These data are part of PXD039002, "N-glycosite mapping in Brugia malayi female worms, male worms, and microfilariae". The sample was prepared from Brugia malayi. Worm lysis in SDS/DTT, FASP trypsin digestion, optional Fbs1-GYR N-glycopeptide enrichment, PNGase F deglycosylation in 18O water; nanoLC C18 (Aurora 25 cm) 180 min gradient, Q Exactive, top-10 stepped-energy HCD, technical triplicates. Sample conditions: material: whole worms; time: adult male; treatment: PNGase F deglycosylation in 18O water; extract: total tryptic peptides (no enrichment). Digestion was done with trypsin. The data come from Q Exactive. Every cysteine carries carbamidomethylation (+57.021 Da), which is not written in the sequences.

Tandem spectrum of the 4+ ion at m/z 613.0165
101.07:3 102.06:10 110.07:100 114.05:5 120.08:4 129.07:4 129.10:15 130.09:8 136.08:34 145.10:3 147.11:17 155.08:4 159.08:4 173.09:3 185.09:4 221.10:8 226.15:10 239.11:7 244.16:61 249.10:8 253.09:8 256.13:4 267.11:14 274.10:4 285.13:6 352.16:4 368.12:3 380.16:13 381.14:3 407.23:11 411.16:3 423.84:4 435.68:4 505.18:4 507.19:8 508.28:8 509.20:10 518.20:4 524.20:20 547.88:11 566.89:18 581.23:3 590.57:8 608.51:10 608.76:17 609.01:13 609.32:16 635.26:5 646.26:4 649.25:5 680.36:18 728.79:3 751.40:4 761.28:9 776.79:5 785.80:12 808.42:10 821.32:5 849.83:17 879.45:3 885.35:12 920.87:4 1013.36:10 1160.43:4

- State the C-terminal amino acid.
  Lysine (K).

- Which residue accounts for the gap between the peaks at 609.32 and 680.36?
  Delta = 71.04; match: alanine (A) (residue mass 71.04).

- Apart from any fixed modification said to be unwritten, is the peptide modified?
  Yes, record acetylation on the N-terminus.

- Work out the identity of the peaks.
  * 147.11 = y1
* 244.16 = y2
* 407.23 = y3
* 508.28 = y4
* 609.32 = y5
* 680.36 = y6
* 751.40 = y7
* 808.42 = y8
* 879.45 = y9
* 114.05 = b1
* 380.16 = b3
* 509.20 = b4
* 646.26 = b5
* 761.28 = b6
* 381.14 = b6 2+
* 1013.36 = b8
* 507.19 = b8 2+
* 1160.43 = b9
* 649.25 = b10 2+
* 785.80 = b13 2+
* 524.20 = b13 3+
* 821.32 = b14 2+
* 547.88 = b14 3+
* 849.83 = b15 2+
* 566.89 = b15 3+
* 885.35 = b16 2+
* 590.57 = b16 3+
* 920.87 = b17 2+
* 129.10 = y1-H2O
* 130.09 = y1-NH3
* 226.15 = y2-H2O
* 776.79 = b13-H2O 2+
* 352.16 = a3
* 608.51 = precursor-H2O 4+
* 608.76 = precursor-NH3 4+
* 101.07 = AG-CO internal
* 129.07 = AG internal
* 145.10 = AT-CO internal
* 155.08 = AT-H2O internal
* 159.08 = TG internal
* 173.09 = AT internal
* 221.10 = HT-H2O internal
* 239.11 = HT internal
* 249.10 = EH-H2O internal
* 253.09 = HD internal
* 267.11 = EH internal
* 274.10 = TGD internal
* 285.13 = FH internal
* 368.12 = DHD internal
* 411.16 = HTGD internal
* 505.18 = HDHD internal
* 102.06 = imm(E)
* 110.07 = imm(H)
* 120.08 = imm(F)
* 136.08 = imm(Y)
* 609.01 = precursor-NH3 4+ 13C

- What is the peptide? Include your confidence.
  1) (ac)-AEHEHDHDFHTGDAGAATTYPK, probability 0.99